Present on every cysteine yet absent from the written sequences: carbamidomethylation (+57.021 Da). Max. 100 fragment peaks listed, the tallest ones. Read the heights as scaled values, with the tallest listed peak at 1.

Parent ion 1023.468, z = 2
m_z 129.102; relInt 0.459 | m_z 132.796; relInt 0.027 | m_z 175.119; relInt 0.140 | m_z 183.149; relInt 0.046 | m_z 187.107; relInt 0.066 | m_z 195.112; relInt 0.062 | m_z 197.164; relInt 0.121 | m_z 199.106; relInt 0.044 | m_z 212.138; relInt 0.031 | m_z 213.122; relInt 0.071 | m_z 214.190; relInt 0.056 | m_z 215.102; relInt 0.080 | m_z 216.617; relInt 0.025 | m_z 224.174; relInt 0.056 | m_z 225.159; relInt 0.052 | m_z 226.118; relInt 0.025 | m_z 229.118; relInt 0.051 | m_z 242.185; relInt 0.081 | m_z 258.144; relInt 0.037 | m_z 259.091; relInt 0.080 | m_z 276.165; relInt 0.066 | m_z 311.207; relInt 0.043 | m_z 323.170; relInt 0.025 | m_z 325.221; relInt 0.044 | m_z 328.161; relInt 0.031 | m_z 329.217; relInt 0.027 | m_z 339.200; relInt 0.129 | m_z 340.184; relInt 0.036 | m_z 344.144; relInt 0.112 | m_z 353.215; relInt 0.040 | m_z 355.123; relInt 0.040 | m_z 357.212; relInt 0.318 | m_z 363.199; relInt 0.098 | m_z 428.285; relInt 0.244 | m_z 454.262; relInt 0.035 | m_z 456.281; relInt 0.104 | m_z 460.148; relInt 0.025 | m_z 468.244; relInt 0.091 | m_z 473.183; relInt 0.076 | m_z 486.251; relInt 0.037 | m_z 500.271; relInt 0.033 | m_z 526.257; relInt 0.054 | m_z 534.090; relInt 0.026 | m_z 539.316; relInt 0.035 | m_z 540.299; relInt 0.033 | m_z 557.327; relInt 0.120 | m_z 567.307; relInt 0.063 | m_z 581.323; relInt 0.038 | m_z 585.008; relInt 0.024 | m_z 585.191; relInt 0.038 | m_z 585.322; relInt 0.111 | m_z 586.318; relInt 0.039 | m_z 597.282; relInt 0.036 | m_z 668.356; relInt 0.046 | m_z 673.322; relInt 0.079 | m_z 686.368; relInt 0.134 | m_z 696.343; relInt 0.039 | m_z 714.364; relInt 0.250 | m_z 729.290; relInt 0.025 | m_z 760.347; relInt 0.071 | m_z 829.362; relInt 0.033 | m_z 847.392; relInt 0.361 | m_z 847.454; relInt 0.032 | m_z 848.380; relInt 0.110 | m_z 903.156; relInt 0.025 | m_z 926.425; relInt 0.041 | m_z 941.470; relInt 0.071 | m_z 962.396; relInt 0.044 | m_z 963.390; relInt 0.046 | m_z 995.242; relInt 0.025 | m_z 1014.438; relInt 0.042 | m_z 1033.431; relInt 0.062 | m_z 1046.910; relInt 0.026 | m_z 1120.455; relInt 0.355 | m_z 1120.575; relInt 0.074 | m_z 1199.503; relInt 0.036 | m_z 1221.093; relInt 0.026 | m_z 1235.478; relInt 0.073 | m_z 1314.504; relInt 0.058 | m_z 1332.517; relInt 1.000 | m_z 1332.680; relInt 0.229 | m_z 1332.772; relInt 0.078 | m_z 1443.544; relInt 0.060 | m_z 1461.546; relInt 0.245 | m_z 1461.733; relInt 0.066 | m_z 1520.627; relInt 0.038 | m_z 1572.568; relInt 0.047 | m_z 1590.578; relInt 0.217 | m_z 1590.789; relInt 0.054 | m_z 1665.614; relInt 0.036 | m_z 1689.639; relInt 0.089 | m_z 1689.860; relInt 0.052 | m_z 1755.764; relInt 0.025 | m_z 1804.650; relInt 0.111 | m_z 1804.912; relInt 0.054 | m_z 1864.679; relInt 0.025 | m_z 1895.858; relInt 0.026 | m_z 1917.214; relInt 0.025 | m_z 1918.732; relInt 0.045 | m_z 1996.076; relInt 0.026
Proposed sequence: KLDVEEPDSAN(+0.98)SSFYSTR
Assignment confidence: 0.98
PTMs: deamidation on N11 | Formula: C87H132N22O35 | Intensity explained: 32% | Cleavages seen: 11 of 17 | From protein: Nuclear mitotic apparatus protein 1 (NUMA1, Q14980) | Precursor neutral mass: 2044.921 Da
What each peak is:
175.12: y1
214.19: a2
224.17: b2-H2O
225.16: b2-NH3
242.19: b2
276.17: y2
329.22: a3
339.20: b3-H2O
340.18: b3-NH3
344.14: int DVE
357.21: b3
363.20: y3
428.29: a4
456.28: b4
473.18: int DVEE
526.26: y4
557.33: a5
567.31: b5-H2O
585.32: b5
673.32: y5
686.37: a6
714.36: b6
847.39: y7

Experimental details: Species sampled: Homo sapiens. Proteolytic enzyme: trypsin. Dissociation method: HCD.